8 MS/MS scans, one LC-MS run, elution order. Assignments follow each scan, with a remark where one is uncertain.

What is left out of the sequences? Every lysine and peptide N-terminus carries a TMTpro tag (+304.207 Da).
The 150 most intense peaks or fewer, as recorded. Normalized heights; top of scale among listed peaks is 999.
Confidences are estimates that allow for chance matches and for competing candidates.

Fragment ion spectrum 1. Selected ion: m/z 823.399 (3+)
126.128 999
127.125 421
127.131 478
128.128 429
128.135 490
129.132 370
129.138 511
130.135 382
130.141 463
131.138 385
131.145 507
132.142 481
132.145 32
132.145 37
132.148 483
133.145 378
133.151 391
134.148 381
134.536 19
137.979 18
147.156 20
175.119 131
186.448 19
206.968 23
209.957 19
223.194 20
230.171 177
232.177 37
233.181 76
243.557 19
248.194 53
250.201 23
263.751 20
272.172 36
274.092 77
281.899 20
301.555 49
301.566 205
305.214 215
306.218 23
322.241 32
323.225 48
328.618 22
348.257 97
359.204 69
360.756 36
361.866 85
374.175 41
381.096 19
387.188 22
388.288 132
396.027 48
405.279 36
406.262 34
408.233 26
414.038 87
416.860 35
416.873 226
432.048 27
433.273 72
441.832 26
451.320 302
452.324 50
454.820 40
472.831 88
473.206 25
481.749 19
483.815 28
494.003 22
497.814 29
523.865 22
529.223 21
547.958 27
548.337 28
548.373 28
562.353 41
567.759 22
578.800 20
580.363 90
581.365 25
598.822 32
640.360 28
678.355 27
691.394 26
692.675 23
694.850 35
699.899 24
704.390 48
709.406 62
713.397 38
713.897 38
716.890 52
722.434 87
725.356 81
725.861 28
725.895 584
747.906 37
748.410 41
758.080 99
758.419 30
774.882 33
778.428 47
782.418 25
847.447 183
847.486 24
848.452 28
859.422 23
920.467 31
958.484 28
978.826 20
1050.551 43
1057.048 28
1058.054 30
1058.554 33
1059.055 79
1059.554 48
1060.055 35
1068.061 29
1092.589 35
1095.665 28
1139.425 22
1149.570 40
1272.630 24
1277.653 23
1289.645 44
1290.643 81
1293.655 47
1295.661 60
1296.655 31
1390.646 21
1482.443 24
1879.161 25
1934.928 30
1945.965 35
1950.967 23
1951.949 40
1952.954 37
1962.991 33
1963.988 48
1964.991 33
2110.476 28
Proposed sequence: QKEES[+79.9663]SQSS[+79.9663]EEK [55%]; or QKEESS[+79.9663]QSS[+79.9663]EEK [35%]
Too few site-determining ions to place the modification firmly.
Annotated peaks (first sequence):
- y1+, 451.320
- y2+, 580.363
- y3+, 709.406
- b1+, 433.273
- b3++, 497.814
- y2-H2O+, 562.353
- y3-H2O+, 691.394
- y4-H3PO4+, 778.428
- b6-H3PO4++, 640.360
- b7-H3PO4++, 704.390
- b8-H3PO4++, 747.906
- a1+, 405.279
- intact tag, 305.214
- reporter ion, 126.128
- reporter ion, 127.125
- reporter ion, 127.131
- reporter ion, 128.128
- reporter ion, 128.135
- reporter ion, 129.132
- reporter ion, 129.138
- reporter ion, 130.135
- reporter ion, 130.141
- reporter ion, 131.138
- reporter ion, 131.145
- reporter ion, 132.142
- reporter ion, 132.145
- reporter ion, 132.145
- reporter ion, 132.148
- reporter ion, 133.145
- reporter ion, 133.151
- reporter ion, 134.148
- intact tag M+1, 306.218
- y1+ M+1, 452.324
- y2+ M+1, 581.365
- b8-H3PO4++ M+1, 748.410

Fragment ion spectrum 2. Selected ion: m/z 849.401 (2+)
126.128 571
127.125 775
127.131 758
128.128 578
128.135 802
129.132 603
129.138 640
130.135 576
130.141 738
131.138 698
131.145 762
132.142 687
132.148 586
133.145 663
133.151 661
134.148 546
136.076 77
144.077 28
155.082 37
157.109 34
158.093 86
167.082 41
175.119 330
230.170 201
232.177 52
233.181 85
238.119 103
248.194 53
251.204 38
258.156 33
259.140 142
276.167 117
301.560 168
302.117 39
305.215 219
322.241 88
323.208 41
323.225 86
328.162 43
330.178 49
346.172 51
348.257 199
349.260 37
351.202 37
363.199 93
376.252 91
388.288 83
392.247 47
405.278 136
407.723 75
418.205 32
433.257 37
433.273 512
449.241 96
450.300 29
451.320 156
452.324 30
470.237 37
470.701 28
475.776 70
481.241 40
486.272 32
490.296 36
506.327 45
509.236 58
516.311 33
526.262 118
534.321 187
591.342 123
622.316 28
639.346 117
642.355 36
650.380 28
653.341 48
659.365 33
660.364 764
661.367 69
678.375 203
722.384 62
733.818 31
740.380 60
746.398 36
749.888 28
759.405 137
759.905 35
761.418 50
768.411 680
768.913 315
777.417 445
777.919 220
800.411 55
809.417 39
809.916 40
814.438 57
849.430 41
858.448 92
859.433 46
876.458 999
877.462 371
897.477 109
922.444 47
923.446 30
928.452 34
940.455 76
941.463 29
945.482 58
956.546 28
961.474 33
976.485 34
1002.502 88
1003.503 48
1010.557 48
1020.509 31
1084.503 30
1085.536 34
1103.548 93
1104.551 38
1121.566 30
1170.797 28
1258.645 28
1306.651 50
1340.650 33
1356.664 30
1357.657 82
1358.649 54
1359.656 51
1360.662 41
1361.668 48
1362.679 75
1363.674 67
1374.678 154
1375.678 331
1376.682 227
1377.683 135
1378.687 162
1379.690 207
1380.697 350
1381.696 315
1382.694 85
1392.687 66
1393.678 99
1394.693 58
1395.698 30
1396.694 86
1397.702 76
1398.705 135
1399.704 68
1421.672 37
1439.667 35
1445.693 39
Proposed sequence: QTGS[+79.9663]PGM[+15.9949]IYSTR [99%]
Annotated peaks:
- y1+, 175.119
- y2+, 276.167
- y3+, 363.199
- y4+, 526.262
- y5+, 639.346
- y8+, 940.455
- b1+, 433.273
- b2+, 534.321
- b3+, 591.342
- y1-H2O+, 157.109
- y1-NH3+, 158.093
- y2-H2O+, 258.156
- y2-NH3+, 259.140
- y3-NH3+, 346.172
- y4-NH3+, 509.236
- y5-NH3+, 622.316
- y6-CH4SO+, 722.384
- y8-CH4SO+, 876.458
- y8-H2O+, 922.444
- b2-H2O+, 516.311
- b4-H3PO4+, 660.364
- b6-H3PO4+, 814.438
- b7-H3PO4+, 961.474
- a1+, 405.278
- a2+, 506.327
- prec-H3PO4++, 800.411
- int(PGM[+15.9949]), 302.117
- immonium Y, 136.076
- intact tag, 305.215
- reporter ion, 126.128
- reporter ion, 127.125
- reporter ion, 127.131
- reporter ion, 128.128
- reporter ion, 128.135
- reporter ion, 129.132
- reporter ion, 129.138
- reporter ion, 130.135
- reporter ion, 130.141
- reporter ion, 131.138
- reporter ion, 131.145
- reporter ion, 132.142
- reporter ion, 132.148
- reporter ion, 133.145
- reporter ion, 133.151
- reporter ion, 134.148
- b4-H3PO4+ M+1, 661.367
- y8-CH4SO+ M+1, 877.462
- y8-H2O+ M+1, 923.446
- y8+ M+1, 941.463

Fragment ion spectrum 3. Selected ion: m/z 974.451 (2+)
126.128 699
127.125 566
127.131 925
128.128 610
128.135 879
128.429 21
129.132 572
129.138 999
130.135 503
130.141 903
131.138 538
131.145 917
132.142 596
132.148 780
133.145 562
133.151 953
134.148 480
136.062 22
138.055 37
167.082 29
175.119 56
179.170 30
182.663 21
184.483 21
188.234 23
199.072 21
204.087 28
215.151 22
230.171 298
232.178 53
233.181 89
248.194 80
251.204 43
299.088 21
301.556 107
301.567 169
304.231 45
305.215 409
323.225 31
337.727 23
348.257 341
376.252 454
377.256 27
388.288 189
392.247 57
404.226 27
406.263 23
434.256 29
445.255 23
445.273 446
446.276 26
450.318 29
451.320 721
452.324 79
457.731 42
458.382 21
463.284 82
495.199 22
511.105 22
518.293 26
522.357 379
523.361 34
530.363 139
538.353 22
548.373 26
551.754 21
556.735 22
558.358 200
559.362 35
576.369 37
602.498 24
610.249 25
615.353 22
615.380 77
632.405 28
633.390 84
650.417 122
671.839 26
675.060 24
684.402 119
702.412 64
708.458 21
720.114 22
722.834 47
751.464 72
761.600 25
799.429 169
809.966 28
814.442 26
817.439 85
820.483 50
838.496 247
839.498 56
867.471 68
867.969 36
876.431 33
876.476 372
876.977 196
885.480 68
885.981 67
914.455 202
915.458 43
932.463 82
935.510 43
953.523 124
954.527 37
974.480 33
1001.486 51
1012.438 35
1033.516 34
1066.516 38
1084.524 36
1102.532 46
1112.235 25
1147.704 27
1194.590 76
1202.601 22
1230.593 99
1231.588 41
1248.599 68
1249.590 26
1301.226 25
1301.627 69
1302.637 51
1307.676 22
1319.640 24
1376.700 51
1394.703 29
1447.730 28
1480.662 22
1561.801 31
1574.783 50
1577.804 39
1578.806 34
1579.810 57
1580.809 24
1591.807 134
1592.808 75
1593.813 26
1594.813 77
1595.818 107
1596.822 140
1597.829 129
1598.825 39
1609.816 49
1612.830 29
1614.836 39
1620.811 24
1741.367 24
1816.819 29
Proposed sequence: AS[+79.9663]LGS[+79.9663]DDSTQAK [70%]; or AS[+79.9663]LGSDDS[+79.9663]TQAK [30%]
Too few site-determining ions to place the modification firmly.
Annotated peaks (first sequence):
- y1+, 451.320
- y2+, 522.357
- y3+, 650.417
- y4+, 751.464
- y5+, 838.496
- y6+, 953.523
- b1+, 376.252
- y3-H2O+, 632.405
- y3-NH3+, 633.390
- y5-H2O+, 820.483
- y6-H2O+, 935.510
- y9-H3PO4+, 1194.590
- y10-H3PO4+, 1307.676
- b2-H3PO4+, 445.273
- b3-H3PO4+, 558.358
- b4-H3PO4+, 615.380
- b7-H3PO4+, 1012.438
- a1+, 348.257
- intact tag, 305.215
- reporter ion, 126.128
- reporter ion, 127.125
- reporter ion, 127.131
- reporter ion, 128.128
- reporter ion, 128.135
- reporter ion, 129.132
- reporter ion, 129.138
- reporter ion, 130.135
- reporter ion, 130.141
- reporter ion, 131.138
- reporter ion, 131.145
- reporter ion, 132.142
- reporter ion, 132.148
- reporter ion, 133.145
- reporter ion, 133.151
- reporter ion, 134.148
- b1+ M+1, 377.256
- b2-H3PO4+ M+1, 446.276
- y1+ M+1, 452.324
- y2+ M+1, 523.361
- b3-H3PO4+ M+1, 559.362
- y5+ M+1, 839.498
- y6+ M+1, 954.527

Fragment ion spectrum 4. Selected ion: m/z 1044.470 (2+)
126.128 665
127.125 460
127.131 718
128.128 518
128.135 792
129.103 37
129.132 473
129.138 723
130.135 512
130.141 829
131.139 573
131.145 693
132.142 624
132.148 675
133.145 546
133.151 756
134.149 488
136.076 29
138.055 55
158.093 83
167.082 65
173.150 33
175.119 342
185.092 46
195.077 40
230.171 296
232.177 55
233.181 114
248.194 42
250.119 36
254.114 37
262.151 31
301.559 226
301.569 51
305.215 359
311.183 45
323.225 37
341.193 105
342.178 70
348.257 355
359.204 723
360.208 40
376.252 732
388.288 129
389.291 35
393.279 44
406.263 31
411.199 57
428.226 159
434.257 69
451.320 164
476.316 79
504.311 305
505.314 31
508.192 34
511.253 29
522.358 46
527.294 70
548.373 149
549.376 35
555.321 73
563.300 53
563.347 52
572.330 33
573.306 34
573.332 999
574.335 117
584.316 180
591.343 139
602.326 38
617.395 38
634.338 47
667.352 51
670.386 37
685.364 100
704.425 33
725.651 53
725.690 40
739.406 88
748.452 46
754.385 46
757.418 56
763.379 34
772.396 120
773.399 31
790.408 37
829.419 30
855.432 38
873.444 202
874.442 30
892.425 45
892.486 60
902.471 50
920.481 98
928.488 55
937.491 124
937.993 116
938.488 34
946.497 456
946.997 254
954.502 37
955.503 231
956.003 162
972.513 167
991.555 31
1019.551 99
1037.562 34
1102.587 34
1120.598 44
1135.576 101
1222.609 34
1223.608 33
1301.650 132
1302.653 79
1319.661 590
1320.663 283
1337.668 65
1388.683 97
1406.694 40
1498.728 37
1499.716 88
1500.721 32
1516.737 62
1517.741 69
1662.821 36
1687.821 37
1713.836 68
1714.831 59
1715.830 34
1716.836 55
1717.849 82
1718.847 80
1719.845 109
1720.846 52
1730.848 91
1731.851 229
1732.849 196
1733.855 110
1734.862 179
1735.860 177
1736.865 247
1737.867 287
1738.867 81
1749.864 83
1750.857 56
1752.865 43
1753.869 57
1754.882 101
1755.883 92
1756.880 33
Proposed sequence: AQS[+79.9663]PSYVTSTGVS[+79.9663]PSR [95%]
Annotated peaks:
- y1+, 175.119
- y2+, 262.151
- y3+, 359.204
- b1+, 376.252
- b2+, 504.311
- y1-NH3+, 158.093
- y3-H2O+, 341.193
- y3-NH3+, 342.178
- y4-H3PO4+, 428.226
- y4-H2O+, 508.192
- y5-H3PO4+, 527.294
- y6-H3PO4+, 584.316
- y7-H3PO4+, 685.364
- y8-H3PO4+, 772.396
- y9-H3PO4+, 873.444
- y10-H3PO4+, 972.513
- y11-H3PO4+, 1135.576
- y12-H3PO4+, 1222.609
- y13-H3PO4+, 1319.661
- b3-H3PO4+, 573.332
- b4-H3PO4+, 670.386
- b5-H3PO4+, 757.418
- b6-H3PO4+, 920.481
- b7-H3PO4+, 1019.551
- b8-H3PO4+, 1120.598
- a1+, 348.257
- a2+, 476.316
- int(PS-H2O), 167.082
- int(PS), 185.092
- immonium Y, 136.076
- intact tag, 305.215
- reporter ion, 126.128
- reporter ion, 127.125
- reporter ion, 127.131
- reporter ion, 128.128
- reporter ion, 128.135
- reporter ion, 129.132
- reporter ion, 129.138
- reporter ion, 130.135
- reporter ion, 130.141
- reporter ion, 131.139
- reporter ion, 131.145
- reporter ion, 132.142
- reporter ion, 132.148
- reporter ion, 133.145
- reporter ion, 133.151
- reporter ion, 134.149
- y3+ M+1, 360.208
- b2+ M+1, 505.314
- b3-H3PO4+ M+1, 574.335
- y8-H3PO4+ M+1, 773.399
- y9-H3PO4+ M+1, 874.442
- y12-H3PO4+ M+1, 1223.608
- y13-H3PO4+ M+1, 1320.663

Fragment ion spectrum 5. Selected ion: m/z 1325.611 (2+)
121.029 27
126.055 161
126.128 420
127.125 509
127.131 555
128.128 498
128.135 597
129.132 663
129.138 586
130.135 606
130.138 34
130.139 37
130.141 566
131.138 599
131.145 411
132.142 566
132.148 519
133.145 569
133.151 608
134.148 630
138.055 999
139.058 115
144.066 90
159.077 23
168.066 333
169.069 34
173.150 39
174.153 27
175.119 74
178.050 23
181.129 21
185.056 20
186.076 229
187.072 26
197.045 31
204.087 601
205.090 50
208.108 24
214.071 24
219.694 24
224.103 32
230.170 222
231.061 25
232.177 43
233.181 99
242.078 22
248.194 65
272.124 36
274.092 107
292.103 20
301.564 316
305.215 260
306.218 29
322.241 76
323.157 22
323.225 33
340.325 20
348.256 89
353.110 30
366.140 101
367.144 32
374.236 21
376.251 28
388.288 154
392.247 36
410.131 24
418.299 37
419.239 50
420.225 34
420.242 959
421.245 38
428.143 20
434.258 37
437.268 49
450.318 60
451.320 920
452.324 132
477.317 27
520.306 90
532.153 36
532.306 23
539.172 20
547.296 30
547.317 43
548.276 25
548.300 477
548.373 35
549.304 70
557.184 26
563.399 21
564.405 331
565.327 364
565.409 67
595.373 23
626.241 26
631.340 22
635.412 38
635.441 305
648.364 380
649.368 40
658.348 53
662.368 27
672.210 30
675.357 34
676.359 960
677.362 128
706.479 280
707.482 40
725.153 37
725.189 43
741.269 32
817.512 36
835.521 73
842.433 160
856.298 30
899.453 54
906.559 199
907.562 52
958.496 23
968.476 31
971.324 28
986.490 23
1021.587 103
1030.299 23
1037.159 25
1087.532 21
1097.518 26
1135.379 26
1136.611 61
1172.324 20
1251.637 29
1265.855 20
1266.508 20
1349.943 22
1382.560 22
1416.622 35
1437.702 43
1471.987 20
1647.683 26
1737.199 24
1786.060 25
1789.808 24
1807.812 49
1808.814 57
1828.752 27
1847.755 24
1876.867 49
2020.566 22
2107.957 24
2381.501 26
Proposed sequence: DQQPS[+79.9663]GSEGEDDDAEAALK [75%]; or DQQPSGS[+79.9663]EGEDDDAEAALK [25%]
Too few site-determining ions to place the modification firmly.
Annotated peaks (first sequence):
- y1+, 451.320
- y2+, 564.405
- y3+, 635.441
- y4+, 706.479
- y5+, 835.521
- y6+, 906.559
- y7+, 1021.587
- y8+, 1136.611
- y9+, 1251.637
- y11+, 1437.702
- b1+, 420.242
- b2+, 548.300
- b3+, 676.359
- y5-H2O+, 817.512
- y16-H3PO4+, 1876.867
- b3-H2O+, 658.348
- b5-H3PO4+, 842.433
- b6-H3PO4+, 899.453
- b7-H3PO4+, 986.490
- b11-H3PO4+, 1416.622
- a1+, 392.247
- a2+, 520.306
- a3+, 648.364
- int(EG-CO), 159.077
- int(EG), 187.072
- int(DD), 231.061
- int(AEA), 272.124
- intact tag, 305.215
- reporter ion, 126.128
- reporter ion, 127.125
- reporter ion, 127.131
- reporter ion, 128.128
- reporter ion, 128.135
- reporter ion, 129.132
- reporter ion, 129.138
- reporter ion, 130.135
- reporter ion, 130.138
- reporter ion, 130.139
- reporter ion, 130.141
- reporter ion, 131.138
- reporter ion, 131.145
- reporter ion, 132.142
- reporter ion, 132.148
- reporter ion, 133.145
- reporter ion, 133.151
- reporter ion, 134.148
- intact tag M+1, 306.218
- b1+ M+1, 421.245
- y1+ M+1, 452.324
- b2+ M+1, 549.304
- y2+ M+1, 565.409
- a3+ M+1, 649.368
- b3+ M+1, 677.362
- y4+ M+1, 707.482
- y6+ M+1, 907.562

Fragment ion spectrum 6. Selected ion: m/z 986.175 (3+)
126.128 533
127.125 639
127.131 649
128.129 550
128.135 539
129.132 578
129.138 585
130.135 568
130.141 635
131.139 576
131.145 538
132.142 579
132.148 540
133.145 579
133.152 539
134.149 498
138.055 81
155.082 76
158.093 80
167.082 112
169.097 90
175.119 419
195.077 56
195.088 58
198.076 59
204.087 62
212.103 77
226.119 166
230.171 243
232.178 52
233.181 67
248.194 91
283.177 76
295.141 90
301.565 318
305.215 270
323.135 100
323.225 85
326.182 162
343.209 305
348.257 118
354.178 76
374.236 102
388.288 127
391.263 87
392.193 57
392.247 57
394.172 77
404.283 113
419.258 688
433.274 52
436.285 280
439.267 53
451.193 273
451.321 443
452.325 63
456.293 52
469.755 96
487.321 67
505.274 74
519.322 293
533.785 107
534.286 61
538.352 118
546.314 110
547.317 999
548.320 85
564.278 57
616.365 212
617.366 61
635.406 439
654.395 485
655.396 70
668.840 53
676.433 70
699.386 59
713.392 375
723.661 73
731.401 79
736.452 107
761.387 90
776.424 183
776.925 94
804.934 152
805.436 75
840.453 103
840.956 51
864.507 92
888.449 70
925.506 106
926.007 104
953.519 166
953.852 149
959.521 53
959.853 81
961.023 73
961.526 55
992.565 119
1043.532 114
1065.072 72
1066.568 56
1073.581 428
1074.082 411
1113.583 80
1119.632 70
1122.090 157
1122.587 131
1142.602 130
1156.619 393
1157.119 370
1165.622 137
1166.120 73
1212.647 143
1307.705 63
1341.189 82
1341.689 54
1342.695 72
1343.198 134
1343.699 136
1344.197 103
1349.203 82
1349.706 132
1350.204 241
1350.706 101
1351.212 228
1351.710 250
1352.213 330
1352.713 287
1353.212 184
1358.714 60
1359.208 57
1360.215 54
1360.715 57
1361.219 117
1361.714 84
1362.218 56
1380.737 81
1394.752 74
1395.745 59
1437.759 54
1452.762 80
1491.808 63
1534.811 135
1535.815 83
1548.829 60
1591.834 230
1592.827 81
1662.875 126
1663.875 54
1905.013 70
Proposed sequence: NQPS[+79.9663]PQAGLAGPGPAGYGAARPTIPAR [99%]
Annotated peaks:
- y1+, 175.119
- y3+, 343.209
- y4+, 456.293
- y6+, 654.395
- y14++, 699.386
- y16++, 776.424
- y17++, 804.934
- y18++, 840.453
- y20++, 925.506
- y21++, 961.023
- y23++, 1073.581
- b1+, 419.258
- b2+, 547.317
- y1-NH3+, 158.093
- y3-NH3+, 326.182
- y4-NH3+, 439.267
- y8-NH3+, 864.507
- y10-NH3+, 992.565
- y12-NH3+, 1212.647
- y14-NH3+, 1380.737
- y15-NH3+, 1437.759
- y16-NH3+, 1534.811
- y17-NH3+, 1591.834
- y18-NH3+, 1662.875
- y23-NH3++, 1065.072
- y25-H3PO4++, 1156.619
- b4-H3PO4+, 713.392
- b8-H3PO4+, 1066.568
- b11-H3PO4+, 1307.705
- a1+, 391.263
- a2+, 519.322
- prec-H3PO4+++, 953.519
- int(GP), 155.082
- int(PA), 169.097
- int(GPG), 212.103
- int(QP), 226.119
- int(PQAG), 354.178
- intact tag, 305.215
- reporter ion, 126.128
- reporter ion, 127.125
- reporter ion, 127.131
- reporter ion, 128.129
- reporter ion, 128.135
- reporter ion, 129.132
- reporter ion, 129.138
- reporter ion, 130.135
- reporter ion, 130.141
- reporter ion, 131.139
- reporter ion, 131.145
- reporter ion, 132.142
- reporter ion, 132.148
- reporter ion, 133.145
- reporter ion, 133.152
- reporter ion, 134.149
- b2+ M+1, 548.320
- y6+ M+1, 655.396
- y16++ M+1, 776.925
- y17++ M+1, 805.436
- y18++ M+1, 840.956
- y20++ M+1, 926.007
- prec-H3PO4+++ M+1, 953.852
- y21++ M+1, 961.526
- y23++ M+1, 1074.082
- y25-H3PO4++ M+1, 1157.119
- y16-NH3+ M+1, 1535.815
- y17-NH3+ M+1, 1592.827
- y18-NH3+ M+1, 1663.875

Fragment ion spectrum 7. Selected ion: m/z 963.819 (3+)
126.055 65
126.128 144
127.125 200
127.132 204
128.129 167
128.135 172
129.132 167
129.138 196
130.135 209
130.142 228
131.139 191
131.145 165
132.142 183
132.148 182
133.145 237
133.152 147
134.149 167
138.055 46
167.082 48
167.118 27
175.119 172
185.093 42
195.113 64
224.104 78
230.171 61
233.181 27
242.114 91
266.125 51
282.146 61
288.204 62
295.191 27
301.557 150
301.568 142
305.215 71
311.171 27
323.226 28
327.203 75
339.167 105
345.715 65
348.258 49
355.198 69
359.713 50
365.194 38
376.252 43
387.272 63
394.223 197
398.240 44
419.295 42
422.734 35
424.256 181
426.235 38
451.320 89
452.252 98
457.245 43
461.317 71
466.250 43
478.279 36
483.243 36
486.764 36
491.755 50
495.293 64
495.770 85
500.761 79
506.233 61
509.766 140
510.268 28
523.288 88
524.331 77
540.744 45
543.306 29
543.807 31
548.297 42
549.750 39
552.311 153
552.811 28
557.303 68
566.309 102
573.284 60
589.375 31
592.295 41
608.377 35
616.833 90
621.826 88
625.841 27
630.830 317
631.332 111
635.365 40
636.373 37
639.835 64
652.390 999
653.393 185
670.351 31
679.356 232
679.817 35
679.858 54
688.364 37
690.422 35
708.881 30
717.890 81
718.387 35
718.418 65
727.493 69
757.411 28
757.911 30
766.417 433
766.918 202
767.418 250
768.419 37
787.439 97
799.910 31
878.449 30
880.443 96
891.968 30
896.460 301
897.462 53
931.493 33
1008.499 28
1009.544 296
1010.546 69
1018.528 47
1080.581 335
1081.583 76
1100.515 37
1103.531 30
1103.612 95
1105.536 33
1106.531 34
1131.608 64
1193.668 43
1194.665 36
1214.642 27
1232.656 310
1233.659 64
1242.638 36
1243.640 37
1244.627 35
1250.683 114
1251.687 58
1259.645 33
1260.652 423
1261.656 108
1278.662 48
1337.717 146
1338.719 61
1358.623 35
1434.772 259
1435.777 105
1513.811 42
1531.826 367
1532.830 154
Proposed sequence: RQES[+79.9663]GSSLEPPSGLALEDGAHVLR [98%]
Annotated peaks:
- y1+, 175.119
- y2+, 288.204
- y3+, 387.272
- y4+, 524.331
- y6+, 652.390
- y8+, 896.460
- y9+, 1009.544
- y10+, 1080.581
- y11+, 1193.668
- y12+, 1250.683
- y12++, 625.841
- y13+, 1337.717
- y14+, 1434.772
- y14++, 717.890
- y15+, 1531.826
- y15++, 766.417
- b1+, 461.317
- b2+, 589.375
- b2++, 295.191
- b3+, 718.418
- b3++, 359.713
- b9+, 1358.623
- b9++, 679.817
- y6-NH3+, 635.365
- y8-H2O+, 878.449
- y14-H2O++, 708.881
- y15-H2O+, 1513.811
- y15-H2O++, 757.411
- y15-NH3++, 757.911
- b4-H3PO4+, 787.439
- b4-H3PO4++, 394.223
- b5-H3PO4++, 422.734
- b6-H3PO4+, 931.493
- b6-H3PO4++, 466.250
- b6-H2O++, 506.233
- b7-H3PO4+, 1018.528
- b7-H3PO4++, 509.766
- b7-H2O++, 549.750
- b8-H3PO4+, 1131.608
- b8-H3PO4++, 566.309
- b9-H3PO4+, 1260.652
- b9-H3PO4++, 630.830
- b10-H3PO4++, 679.356
- b13-H3PO4++, 799.910
- b15-H3PO4++, 891.968
- a3+, 690.422
- int(PS-H2O), 167.082
- int(PP-CO), 167.118
- int(PS), 185.093
- int(PP), 195.113
- int(PSG-H2O), 224.104
- int(PSG), 242.114
- int(GAH), 266.125
- int(PPS), 282.146
- int(PPSG), 339.167
- int(PSGL), 355.198
- int(GAHV), 365.194
- int(PSGLA), 426.235
- int(PPSGL), 452.252
- int(PPSGLA), 523.288
- intact tag, 305.215
- reporter ion, 126.128
- reporter ion, 127.125
- reporter ion, 127.132
- reporter ion, 128.129
- reporter ion, 128.135
- reporter ion, 129.132
- reporter ion, 129.138
- reporter ion, 130.135
- reporter ion, 130.142
- reporter ion, 131.139
- reporter ion, 131.145
- reporter ion, 132.142
- reporter ion, 132.148
- reporter ion, 133.145
- reporter ion, 133.152
- reporter ion, 134.149
- b7-H3PO4++ M+1, 510.268
- b9-H3PO4++ M+1, 631.332
- y6+ M+1, 653.393
- b10-H3PO4++ M+1, 679.858
- y14++ M+1, 718.387
- y15++ M+1, 766.918
- y15++ M+2, 767.418
- y8+ M+1, 897.462
- y9+ M+1, 1010.546
- y10+ M+1, 1081.583
- y11+ M+1, 1194.665
- y12+ M+1, 1251.687
- b9-H3PO4+ M+1, 1261.656
- y13+ M+1, 1338.719
- y14+ M+1, 1435.777
- y15+ M+1, 1532.830

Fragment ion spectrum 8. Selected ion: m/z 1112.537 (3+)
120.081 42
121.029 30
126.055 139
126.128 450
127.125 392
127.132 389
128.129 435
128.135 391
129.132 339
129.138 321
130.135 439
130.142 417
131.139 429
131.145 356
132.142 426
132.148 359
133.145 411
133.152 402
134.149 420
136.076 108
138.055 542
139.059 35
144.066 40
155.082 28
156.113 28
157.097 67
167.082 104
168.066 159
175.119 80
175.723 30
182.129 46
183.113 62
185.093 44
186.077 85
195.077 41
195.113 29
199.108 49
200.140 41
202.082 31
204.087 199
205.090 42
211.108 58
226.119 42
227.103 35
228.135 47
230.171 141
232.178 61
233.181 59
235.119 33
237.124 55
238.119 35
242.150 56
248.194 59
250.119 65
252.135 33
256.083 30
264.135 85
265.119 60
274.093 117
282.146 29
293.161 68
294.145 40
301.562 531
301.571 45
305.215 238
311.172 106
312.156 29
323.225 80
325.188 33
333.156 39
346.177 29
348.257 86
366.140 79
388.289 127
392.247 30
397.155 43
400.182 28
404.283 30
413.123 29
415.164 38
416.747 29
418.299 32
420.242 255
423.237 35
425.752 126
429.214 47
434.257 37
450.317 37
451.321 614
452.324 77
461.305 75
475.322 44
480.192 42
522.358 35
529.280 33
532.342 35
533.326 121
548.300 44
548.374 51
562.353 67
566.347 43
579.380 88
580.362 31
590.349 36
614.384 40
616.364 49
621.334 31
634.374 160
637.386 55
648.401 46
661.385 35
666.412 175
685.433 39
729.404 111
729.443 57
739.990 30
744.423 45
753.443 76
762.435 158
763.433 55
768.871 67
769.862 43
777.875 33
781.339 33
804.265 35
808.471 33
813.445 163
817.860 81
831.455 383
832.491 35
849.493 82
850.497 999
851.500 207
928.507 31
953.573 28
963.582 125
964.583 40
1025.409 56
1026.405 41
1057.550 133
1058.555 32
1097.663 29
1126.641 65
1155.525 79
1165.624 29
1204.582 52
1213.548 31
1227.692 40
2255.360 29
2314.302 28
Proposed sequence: DLTQS[+79.9663]PEM[+15.9949]S[+79.9663]PTTIQVTYLPSSQK [75%]; or DLTQS[+79.9663]PEM[+15.9949]SPTT[+79.9663]IQVTYLPSSQK [10%]; or DLTQS[+79.9663]PEM[+15.9949]SPT[+79.9663]TIQVTYLPSSQK [10%]
Too few site-determining ions to place the modification firmly.
Annotated peaks (first sequence):
- y1+, 451.321
- y2+, 579.380
- y3+, 666.412
- y4+, 753.443
- y5+, 850.497
- y5++, 425.752
- y6+, 963.582
- y7+, 1126.641
- y8+, 1227.692
- b1+, 420.242
- b2+, 533.326
- b3+, 634.374
- b4+, 762.435
- b7+, 1155.525
- y2-NH3+, 562.353
- y3-H2O+, 648.401
- y5-H2O+, 832.491
- y5-H2O++, 416.747
- b3-H2O+, 616.364
- b4-H2O+, 744.423
- b5-H3PO4+, 831.455
- b6-H3PO4+, 928.507
- b7-H3PO4+, 1057.550
- b8-H3PO4+, 1204.582
- a1+, 392.247
- int(PS-CO), 157.097
- int(PS-H2O), 167.082
- int(PS), 185.093
- int(PT), 199.108
- int(QV-CO), 200.140
- int(PE), 227.103
- int(QV), 228.135
- int(TY-CO), 237.124
- int(IQ), 242.150
- int(TY), 265.119
- int(PSSQ), 400.182
- immonium Y, 136.076
- intact tag, 305.215
- reporter ion, 126.128
- reporter ion, 127.125
- reporter ion, 127.132
- reporter ion, 128.129
- reporter ion, 128.135
- reporter ion, 129.132
- reporter ion, 129.138
- reporter ion, 130.135
- reporter ion, 130.142
- reporter ion, 131.139
- reporter ion, 131.145
- reporter ion, 132.142
- reporter ion, 132.148
- reporter ion, 133.145
- reporter ion, 133.152
- reporter ion, 134.149
- y1+ M+1, 452.324
- b4+ M+1, 763.433
- y5+ M+1, 851.500
- y6+ M+1, 964.583
- b7-H3PO4+ M+1, 1058.555

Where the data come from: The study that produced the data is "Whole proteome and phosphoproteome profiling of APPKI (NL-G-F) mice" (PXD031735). The analysed material came from Mus musculus. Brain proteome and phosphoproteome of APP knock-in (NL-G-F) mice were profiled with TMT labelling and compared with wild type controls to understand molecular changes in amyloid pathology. Recorded for this sample: material: brain. Protein digestion was performed with trypsin. Fragmentation: HCD; instrument: Q Exactive HF.